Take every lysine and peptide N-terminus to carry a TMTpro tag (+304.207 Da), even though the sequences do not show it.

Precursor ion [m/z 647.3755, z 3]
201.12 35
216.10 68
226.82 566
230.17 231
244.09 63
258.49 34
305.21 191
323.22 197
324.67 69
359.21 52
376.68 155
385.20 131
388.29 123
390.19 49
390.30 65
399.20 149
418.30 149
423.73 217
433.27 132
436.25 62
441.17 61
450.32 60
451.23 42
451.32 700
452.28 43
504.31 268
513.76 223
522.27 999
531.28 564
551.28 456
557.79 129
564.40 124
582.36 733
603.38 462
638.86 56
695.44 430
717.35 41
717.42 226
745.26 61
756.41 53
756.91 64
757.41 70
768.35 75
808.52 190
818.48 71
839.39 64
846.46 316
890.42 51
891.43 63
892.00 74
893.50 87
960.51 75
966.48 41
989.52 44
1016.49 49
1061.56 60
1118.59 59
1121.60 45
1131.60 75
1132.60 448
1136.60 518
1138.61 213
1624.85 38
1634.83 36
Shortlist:
#1 QAVNENTALLMK [99%]
Theoretical neutral mass: 1939.1058 Da
Precursor error: -0.6 ppm
Explained intensity: 37%
Bond coverage: 11 of 11
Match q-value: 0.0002
Peak annotations: tag ion 305.21; b1 433.27; y1 451.32; b2 504.31; y2 582.36; b3 603.38; y3 695.44; b4 717.42; y4 808.52; b5 846.46; b6 960.51; b7 1061.56; b8 1132.60

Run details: Digestion enzyme: trypsin. The instrument used was Orbitrap Fusion Lumos.